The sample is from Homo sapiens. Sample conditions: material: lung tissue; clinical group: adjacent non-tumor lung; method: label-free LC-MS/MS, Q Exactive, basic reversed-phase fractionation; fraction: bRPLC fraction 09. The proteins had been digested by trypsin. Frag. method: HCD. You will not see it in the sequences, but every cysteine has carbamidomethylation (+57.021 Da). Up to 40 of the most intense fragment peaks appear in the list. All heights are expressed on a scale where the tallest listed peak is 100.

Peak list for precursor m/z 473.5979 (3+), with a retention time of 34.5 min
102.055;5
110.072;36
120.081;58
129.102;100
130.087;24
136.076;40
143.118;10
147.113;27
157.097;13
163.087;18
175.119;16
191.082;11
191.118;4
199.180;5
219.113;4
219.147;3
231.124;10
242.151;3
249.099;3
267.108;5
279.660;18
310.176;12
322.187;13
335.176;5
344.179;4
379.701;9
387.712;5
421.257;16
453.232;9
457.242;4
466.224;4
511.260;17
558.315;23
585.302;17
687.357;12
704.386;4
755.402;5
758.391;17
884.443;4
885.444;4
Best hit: (+43.01)-ILKHEGLGAFYK, 0.99
Chemical formula: C67H103N17O17 | Theoretical neutral mass: 1417.7718 Da | Explained intensity: 65% | Precursor neutral mass: 1417.772 Da | Residues whose order the peaks leave open: L2-K3, G6-L7, G8-A9
Peak labels: 102.055 E immonium, 110.072 H immonium, 120.081 F immonium, 129.102 a(1), 130.087 y(1)-NH3, 136.076 Y immonium, 147.113 y(1), 157.097 b(1), 191.118 internal-AF-CO, 219.113 internal-AF, 242.151 internal-LGA, 249.099 internal-HE-H2O, 267.108 internal-HE, 310.176 y(2), 457.242 y(3), 511.260 y(9)^2, 585.302 y(5), 704.386 b(6)-NH3, 755.402 y(7), 884.443 y(8), 885.444 y(8) 13C